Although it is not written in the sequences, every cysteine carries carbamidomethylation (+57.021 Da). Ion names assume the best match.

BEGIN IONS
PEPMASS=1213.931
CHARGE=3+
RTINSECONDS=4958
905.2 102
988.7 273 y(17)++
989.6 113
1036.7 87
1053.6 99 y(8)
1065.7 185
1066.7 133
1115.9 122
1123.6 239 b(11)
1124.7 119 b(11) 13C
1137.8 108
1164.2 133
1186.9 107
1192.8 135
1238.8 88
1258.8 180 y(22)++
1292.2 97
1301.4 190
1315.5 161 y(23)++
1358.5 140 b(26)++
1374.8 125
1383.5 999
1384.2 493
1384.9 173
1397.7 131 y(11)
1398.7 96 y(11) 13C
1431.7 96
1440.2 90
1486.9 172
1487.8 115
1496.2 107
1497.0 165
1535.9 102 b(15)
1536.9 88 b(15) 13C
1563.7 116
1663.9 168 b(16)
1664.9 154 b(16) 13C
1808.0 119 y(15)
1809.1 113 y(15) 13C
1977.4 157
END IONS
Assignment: GHALGETLACLPSEVQPAPSLLSQEEWESLFSR picked at isotope +1
Match probability: 0.40
Competing matches: GHALGETLACLPSEVQ[+0.9840]PAPSLLSQEEWESLFSR (confidence 0.30); GHALGETLACLPSEVQPAPSLLSQ[+0.9840]EEWESLFSR (confidence 0.10); other (confidence 0.20)

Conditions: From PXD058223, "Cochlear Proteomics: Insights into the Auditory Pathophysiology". The sample is from Mus musculus. Recorded for this sample: strain: BALB/c; material: cochlea. For digestion, trypsin was used. Note that the data were acquired on LTQ Orbitrap Velos with CID fragmentation. The fragment scans are low resolution (about ±0.5 m/z).